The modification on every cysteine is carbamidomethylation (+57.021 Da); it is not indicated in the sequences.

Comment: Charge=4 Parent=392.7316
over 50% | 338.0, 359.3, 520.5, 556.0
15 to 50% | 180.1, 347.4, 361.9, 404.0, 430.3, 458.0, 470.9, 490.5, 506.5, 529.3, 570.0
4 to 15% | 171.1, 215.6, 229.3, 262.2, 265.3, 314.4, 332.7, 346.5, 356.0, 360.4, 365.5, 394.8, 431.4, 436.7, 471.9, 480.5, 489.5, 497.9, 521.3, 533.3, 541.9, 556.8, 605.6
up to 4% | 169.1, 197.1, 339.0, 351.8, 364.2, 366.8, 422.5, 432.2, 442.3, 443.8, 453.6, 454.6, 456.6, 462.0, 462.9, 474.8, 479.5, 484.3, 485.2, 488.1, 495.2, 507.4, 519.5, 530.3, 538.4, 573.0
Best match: VPAAPHKAPAVVAPSR - 0.99
PTMs: none
Chemical formula: C71H118N22O18
Error: -1.4 ppm
Backbone bonds with an ion: 7 of 15
Neutral mass: 1566.897 Da
Residues the ladder does not order: A3-A10, S15-R16
What each peak is:
y2 262.2
y3 359.3
y4 430.3
y4 2+ 215.6
y5 529.3
y5 2+ 265.3
y14 3+ 458.0
y15 3+ 490.5
b2 197.1
b10 2+ 470.9
b11 2+ 520.5
b11 3+ 347.4
b12 2+ 570.0
b13 2+ 605.6
b13 3+ 404.0
y3 2+ or b2-NH3 180.1
y3 M+1 360.4
y4 M+1 431.4
y5 M+1 530.3

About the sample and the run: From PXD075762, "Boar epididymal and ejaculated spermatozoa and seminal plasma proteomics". Source organism: Sus scrofa domesticus. The study characterises the proteomes of boar epididymal spermatozoa, ejaculated spermatozoa and seminal plasma to identify seminal plasma proteins bound to ejaculated sperm. Pooled samples from several boars were separated by SDS-PAGE into 20 gel bands each, and each band was analysed by nanoLC-MS/MS, in technical triplicate for the sperm samples. Digestion was done with trypsin. MS/MS on LTQ Orbitrap Velos, fragmentation by CID. MS2 resolution: low (0.5 m/z tolerance).